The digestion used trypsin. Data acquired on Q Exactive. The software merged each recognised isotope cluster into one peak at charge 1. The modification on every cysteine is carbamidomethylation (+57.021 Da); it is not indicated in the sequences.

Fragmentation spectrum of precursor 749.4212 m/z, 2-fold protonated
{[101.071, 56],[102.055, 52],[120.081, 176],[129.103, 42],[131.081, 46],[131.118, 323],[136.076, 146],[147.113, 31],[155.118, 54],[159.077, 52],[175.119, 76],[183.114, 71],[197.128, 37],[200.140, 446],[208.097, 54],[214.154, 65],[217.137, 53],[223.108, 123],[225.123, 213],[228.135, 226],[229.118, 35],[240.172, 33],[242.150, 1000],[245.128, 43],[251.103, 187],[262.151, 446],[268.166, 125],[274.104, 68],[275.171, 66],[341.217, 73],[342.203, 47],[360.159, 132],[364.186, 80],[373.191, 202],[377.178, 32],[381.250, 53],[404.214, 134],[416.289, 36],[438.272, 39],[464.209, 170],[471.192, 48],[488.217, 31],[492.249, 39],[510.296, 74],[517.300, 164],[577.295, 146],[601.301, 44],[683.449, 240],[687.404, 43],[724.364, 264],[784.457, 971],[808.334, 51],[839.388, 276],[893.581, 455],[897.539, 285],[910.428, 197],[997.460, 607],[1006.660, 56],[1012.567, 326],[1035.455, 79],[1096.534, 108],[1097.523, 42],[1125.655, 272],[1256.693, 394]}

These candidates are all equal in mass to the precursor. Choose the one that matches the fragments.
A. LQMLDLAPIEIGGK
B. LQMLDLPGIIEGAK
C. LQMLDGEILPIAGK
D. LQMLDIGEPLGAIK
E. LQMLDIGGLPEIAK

B fits best. b and y ions matched: 9 for A, 13 for B, 9 for C, 9 for D and 9 for E.

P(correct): 99%
Ion assignments:
mz,ion
147.113,y1 +K
275.171,y3 +GA
404.214,y4 +E
517.300,y5 +I
687.404,y7 +GI
784.457,y8 +P
897.539,y9 +L
1012.567,y10 +D
1125.655,y11 +L
1256.693,y12 +M
242.150,b2 +LQ
373.191,b3 +M
601.301,b5 +LD
129.103,y1-H2O
200.140,y2-H2O
225.123,b2-NH3
214.154,a2
268.166,internal LPG
342.203,internal LDL
360.159,internal MLD
381.250,internal LPGI
488.217,internal QMLD
510.296,internal PGIIE
101.071,immonium Q
102.055,immonium E